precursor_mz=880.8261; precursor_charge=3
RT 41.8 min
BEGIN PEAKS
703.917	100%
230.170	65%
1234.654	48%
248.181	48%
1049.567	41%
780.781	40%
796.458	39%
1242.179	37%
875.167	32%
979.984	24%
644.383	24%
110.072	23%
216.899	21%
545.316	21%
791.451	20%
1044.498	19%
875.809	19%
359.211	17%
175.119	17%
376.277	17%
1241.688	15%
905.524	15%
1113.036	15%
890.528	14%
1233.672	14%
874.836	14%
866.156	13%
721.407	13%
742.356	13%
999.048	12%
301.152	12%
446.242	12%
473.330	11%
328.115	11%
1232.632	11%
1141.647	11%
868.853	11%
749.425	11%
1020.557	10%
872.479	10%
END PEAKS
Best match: [TMT6plex]-ESVVFVQTDK[TMT6plex]PMYK[TMT6plex]PGQ - 99%
Mods: a TMT 6/10/11-plex tag on the N-terminus, a TMT 6/10/11-plex tag on K10 and a TMT 6/10/11-plex tag on K14
Mass error: -1.4 ppm
Explained intensity: 54%
Bonds covered: 9 of 16
Observed mass: 2639.456 Da
Peptide ends: one end was not made by the enzyme
Peaks accounted for:
230.17 tag ion
301.15 y3
359.21 b1
446.24 b2
545.32 b3
644.38 b4
703.92 y8^2+
749.43 K[TMT6plex]PMY internal
791.45 b5
796.46 b10^2+
874.84 precursor-18^3+
875.17 precursor-17^3+
890.53 b6
999.05 y13^2+
1049.57 y7
1141.65 y16^2+
1234.65 b9

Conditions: Sampled organism(s): Rattus norvegicus. Recorded for this sample: material: adenohypophysis; multiplexed conditions: negative control and GnRH (gonadorelin) treated. Cleavage enzyme: trypsin. Acquisition details: instrument Q Exactive HF, fragmentation HCD.